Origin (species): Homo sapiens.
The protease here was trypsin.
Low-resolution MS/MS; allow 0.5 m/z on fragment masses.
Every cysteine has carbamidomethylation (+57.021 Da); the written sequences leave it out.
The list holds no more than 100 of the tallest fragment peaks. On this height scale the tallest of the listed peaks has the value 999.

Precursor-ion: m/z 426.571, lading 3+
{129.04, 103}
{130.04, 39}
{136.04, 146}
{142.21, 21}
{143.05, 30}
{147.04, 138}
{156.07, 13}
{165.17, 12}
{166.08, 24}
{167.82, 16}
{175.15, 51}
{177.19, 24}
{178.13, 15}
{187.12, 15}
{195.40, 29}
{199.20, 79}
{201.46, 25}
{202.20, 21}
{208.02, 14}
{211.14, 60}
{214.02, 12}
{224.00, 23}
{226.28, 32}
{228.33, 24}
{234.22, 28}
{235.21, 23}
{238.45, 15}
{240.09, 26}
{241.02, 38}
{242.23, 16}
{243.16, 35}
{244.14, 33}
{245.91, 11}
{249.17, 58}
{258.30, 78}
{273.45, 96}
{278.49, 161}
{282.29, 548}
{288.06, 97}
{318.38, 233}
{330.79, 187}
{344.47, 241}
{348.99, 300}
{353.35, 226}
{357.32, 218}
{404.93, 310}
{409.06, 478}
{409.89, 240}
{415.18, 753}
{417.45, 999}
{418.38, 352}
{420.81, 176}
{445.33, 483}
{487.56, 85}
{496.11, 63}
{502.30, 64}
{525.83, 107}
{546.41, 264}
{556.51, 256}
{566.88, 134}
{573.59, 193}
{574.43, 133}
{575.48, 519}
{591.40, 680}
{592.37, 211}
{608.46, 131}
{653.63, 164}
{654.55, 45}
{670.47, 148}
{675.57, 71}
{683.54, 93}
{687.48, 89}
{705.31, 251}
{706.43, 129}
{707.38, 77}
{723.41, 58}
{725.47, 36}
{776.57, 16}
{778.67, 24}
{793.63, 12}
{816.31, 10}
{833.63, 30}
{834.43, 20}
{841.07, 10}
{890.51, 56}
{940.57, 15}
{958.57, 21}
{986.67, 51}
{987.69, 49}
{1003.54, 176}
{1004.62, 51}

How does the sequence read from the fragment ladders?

The neutral mass is 1276.691 Da for the 3+ precursor at m/z 426.571.

y series (read from the C-terminus; start 19.018, water plus a proton):
y1 147.04: +128.02 = K/Q
y(n) 445.33: +298.29 = an unresolved gap
y(n) 573.59: +128.26 = K/Q
y(n) 687.48: +113.89 = N
Subtract the last y ion from the whole peptide (MH+): 590.22 = an unresolved gap

For the b series, read from the N-terminus and start from a proton (1.007):
b2 228.33: +227.32 = a gap consistent with A + R, or K/Q + V, or L/I + N
b3 357.32: +128.99 = E
b5 591.40: +234.08 = a gap consistent with A + Y, or F + S, or H + P, or M(+15.99) + S
b6 705.31: +113.91 = N
b8 890.51: +185.20 = a gap consistent with A + N, or G + K/Q
b9 1003.54: +113.03 = L/I
Gap between the last b ion and the whole peptide (MH+, less water): 256.15 = tentatively K/Q + K/Q

The complement of y 445.33 lies 57.13 from b 890.51: G
The complement of y 147.04 lies 128.13 from b 1003.54: K/Q

The steps fix <227.32>E<234.08>N(K/Q)GL(K/Q)(K/Q), where a mass stands for residues that they leave open. Mass does not tell L from I, so L stands for either.

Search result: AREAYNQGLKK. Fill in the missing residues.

227.32 = AR (calculated 227.138)
234.08 = AY (calculated 234.100)
Total: 1276.689 Da calculated, 1276.691 Da from the precursor.

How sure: firm, 99%
Fragment ions: y1 = 147.04; y4 = 445.33; y5 = 573.59; y6 = 687.48; y9^2+ = 525.83; b2 = 228.33; b3 = 357.32; b5 = 591.40; b6 = 705.31; b6^2+ = 353.35; b7^2+ = 417.45; b8 = 890.51; b9 = 1003.54; b9^2+ = 502.30; y2-NH3 = 258.30; y6-NH3 = 670.47; b2-NH3 = 211.14; y6^2+ or b6-H2O^2+ = 344.47; parent-H2O^3+ = 420.81; imm. Y = 136.04; b5 isotope = 592.37; b6 isotope = 706.43; b9 isotope = 1004.62